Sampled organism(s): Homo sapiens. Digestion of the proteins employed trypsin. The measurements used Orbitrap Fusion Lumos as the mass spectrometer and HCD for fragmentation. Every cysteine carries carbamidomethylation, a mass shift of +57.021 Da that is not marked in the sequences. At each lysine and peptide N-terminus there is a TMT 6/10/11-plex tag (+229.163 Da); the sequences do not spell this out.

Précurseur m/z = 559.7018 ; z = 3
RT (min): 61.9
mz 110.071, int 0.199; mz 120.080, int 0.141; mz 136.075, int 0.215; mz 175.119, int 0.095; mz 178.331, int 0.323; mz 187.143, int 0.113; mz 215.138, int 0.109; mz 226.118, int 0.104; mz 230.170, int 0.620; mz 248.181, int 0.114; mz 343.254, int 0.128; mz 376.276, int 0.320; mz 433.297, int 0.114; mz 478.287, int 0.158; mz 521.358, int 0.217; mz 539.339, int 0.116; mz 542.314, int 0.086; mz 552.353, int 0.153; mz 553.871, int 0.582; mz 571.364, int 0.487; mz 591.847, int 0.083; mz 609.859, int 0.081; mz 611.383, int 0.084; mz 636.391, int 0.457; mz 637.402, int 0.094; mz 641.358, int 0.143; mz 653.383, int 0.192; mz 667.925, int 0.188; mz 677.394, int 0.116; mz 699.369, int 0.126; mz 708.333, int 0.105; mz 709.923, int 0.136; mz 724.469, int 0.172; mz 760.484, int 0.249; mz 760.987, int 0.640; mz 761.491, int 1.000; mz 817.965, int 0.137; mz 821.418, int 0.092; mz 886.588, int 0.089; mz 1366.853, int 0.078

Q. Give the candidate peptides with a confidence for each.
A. LLDLKPYK
Probability: 99%

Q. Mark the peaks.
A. intact tag at 230.170 | y_5^2 at 553.871 | b_3 at 571.364 | y_3 at 636.391 | y_1 at 376.276 | b_5^2 at 521.358 | imm Y at 136.075 | y_7^2 at 667.925 | b_1 at 343.254 | y_2 at 539.339 | y_6^2 at 611.383

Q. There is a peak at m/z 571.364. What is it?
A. m/z 571.364 is identified as b_3, representing the first 3 residues (LLD), charge 1+.

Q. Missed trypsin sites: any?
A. Zero.

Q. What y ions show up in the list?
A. y1, y2, y3, y5, y6 and y7.